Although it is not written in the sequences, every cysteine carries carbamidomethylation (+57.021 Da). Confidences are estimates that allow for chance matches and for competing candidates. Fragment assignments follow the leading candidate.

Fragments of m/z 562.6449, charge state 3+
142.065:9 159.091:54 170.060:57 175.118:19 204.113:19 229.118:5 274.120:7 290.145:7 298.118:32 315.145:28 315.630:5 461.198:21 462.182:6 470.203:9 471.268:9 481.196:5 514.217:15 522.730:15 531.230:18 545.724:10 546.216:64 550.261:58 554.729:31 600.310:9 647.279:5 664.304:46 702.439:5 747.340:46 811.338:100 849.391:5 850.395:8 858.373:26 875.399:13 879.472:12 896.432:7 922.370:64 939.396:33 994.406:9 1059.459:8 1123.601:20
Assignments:
y6: 702.439
b4: 471.268
b5 +E: 600.310
Matches:
* RSQVEQQQLITVEK: 60%
Precursor neutral mass: 1684.913 Da

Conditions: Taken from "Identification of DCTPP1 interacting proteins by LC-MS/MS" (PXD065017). The sample derives from Homo sapiens. Recorded for this sample: strain: HTR-8/SVneo; material: cell lysate; treatment: anti-HA immunoprecipitation; extract: anti-HA immunoprecipitate, in-gel tryptic digest. Protease used: trypsin. Instrument of acquisition: Orbitrap Eclipse. Charge deconvolution was applied to those fragments whose charge was readable.